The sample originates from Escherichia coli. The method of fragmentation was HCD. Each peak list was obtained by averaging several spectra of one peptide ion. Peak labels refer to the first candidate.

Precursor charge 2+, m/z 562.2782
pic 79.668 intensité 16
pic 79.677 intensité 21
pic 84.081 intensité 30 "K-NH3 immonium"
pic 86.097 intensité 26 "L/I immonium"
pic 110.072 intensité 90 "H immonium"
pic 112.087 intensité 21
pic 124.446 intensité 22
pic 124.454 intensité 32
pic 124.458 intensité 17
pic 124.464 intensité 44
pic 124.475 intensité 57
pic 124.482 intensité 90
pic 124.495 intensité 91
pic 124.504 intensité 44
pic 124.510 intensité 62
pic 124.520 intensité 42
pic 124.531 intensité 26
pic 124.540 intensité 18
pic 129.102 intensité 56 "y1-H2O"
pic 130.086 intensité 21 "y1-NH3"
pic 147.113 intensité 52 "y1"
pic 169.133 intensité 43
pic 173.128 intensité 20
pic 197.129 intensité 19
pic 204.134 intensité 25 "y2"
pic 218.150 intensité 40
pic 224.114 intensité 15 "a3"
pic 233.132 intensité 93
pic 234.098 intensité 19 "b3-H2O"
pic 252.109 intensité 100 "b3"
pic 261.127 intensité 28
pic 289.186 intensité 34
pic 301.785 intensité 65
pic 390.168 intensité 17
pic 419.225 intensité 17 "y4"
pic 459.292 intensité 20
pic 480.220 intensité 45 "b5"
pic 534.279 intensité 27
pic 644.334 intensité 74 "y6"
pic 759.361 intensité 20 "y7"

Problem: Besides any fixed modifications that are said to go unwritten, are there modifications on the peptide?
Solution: No, there is none to report.

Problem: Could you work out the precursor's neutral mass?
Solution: The m/z less the proton mass (1.00728), all multiplied by 2, is 1122.542 Da.

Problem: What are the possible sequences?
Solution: GGHLDPQNTGK
ID confidence: almost certain, 99%
Next best: none found

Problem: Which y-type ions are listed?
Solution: y1, y2, y4, y6 and y7.

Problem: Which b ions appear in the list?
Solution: b3 and b5.

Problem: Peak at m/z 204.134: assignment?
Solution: The annotation at m/z 204.134 is y2, which stands for the last 2 residues (GK), charge 1+.